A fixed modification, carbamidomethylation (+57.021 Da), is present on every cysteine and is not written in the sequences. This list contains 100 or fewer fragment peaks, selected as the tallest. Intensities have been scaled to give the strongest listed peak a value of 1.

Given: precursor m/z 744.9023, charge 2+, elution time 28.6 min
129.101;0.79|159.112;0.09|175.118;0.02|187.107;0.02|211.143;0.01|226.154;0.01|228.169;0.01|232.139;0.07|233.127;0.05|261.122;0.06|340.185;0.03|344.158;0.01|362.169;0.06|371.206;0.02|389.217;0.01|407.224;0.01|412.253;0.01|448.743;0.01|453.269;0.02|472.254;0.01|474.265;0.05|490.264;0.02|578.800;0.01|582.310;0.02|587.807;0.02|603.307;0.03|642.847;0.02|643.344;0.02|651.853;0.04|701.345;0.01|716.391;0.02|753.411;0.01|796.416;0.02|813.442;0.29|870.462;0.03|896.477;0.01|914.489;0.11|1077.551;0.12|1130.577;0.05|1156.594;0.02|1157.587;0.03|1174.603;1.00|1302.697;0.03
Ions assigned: 159.112 (a2), 175.118 (y1), 187.107 (b2), 211.143 (internal PL), 226.154 (internal KP), 228.169 (internal VK), 232.139 (y2), 233.127 (internal PY-CO), 261.122 (internal PY), 340.185 (internal PLE), 344.158 (y3-NH3), 362.169 (internal PYT), 389.217 (internal KPY), 407.224 (y7^2+), 412.253 (b4), 448.743 (y8-H2O^2+), 453.269 (internal PLEL), 474.265 (y4), 490.264 (internal KPYT), 578.800 (y10-H2O^2+), 582.310 (internal PLELE), 587.807 (y10^2+), 603.307 (y5), 642.847 (y11-H2O^2+), 643.344 (y11-NH3^2+), 651.853 (y11^2+), 701.345 (internal PYTPLE), 716.391 (y6), 796.416 (y7-NH3), 813.442 (y7), 896.477 (y8-H2O), 914.489 (y8), 1077.551 (y9), 1156.594 (y10-H2O), 1157.587 (y10-NH3), 1174.603 (y10), 1302.697 (y11)
Top candidate: SVKPYTPLELEGR - almost certain, 99%
PTMs: none; Chemical formula: C67H109N17O21; Precursor error: -5.6 ppm; Cleavage: one end was not made by the enzyme; Residues whose order the peaks leave open: S1-V2, L10-E11

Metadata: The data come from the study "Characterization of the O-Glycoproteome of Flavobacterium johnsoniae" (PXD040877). Organism(s): Flavobacterium johnsoniae UW101. Sample details: strain: UW101; material: soluble fraction; extract: SDS-PAGE gel bands, trypsin digest. Proteins were proteolysed with trypsin. Run on Orbitrap Fusion Lumos.